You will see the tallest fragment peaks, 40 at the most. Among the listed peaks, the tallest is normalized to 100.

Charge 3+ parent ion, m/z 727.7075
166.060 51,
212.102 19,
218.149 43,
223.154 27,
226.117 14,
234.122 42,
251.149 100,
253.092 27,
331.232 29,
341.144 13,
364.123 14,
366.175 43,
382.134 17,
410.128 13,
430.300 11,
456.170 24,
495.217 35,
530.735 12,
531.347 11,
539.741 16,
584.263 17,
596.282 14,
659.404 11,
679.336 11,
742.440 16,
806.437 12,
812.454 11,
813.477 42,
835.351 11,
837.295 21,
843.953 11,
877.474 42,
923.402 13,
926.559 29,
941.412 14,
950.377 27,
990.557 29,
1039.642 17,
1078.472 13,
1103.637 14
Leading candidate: IHDEPNEDKLIAM[+15.9949]QTVIAK (99%)
Mods: oxidation on M13; Monoisotopic mass: 2180.1147 Da; Error: -6.4 ppm; Share of listed intensity explained: 81%; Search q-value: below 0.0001; Protein's organism: Flavobacterium johnsoniae; Order not shown by the fragments: I1-H2, P5-E7, A18-K19
Ions assigned:
218.149 → y2
331.232 → y3
430.300 → y4
531.347 → y5
659.404 → y6
806.437 → y7
877.474 → y8
990.557 → y9
1103.637 → y10
843.953 → y15++
251.149 → b2
366.175 → b3
495.217 → b4
835.351 → b7
950.377 → b8
1078.472 → b9
539.741 → b9++
596.282 → b10++
742.440 → y7-CH4SO
813.477 → y8-CH4SO
926.559 → y9-CH4SO
1039.642 → y10-CH4SO
530.735 → b9-H2O++
679.336 → b12-H2O++
223.154 → a2
212.102 → int PN
253.092 → int HD
341.144 → int EPN
364.123 → int HDE-H2O
382.134 → int HDE
456.170 → int DEPN
584.263 → int PNEDK

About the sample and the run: Species sampled: Flavobacterium johnsoniae UW101. The proteins underwent trypsin digestion. Spectra from Orbitrap Fusion Lumos.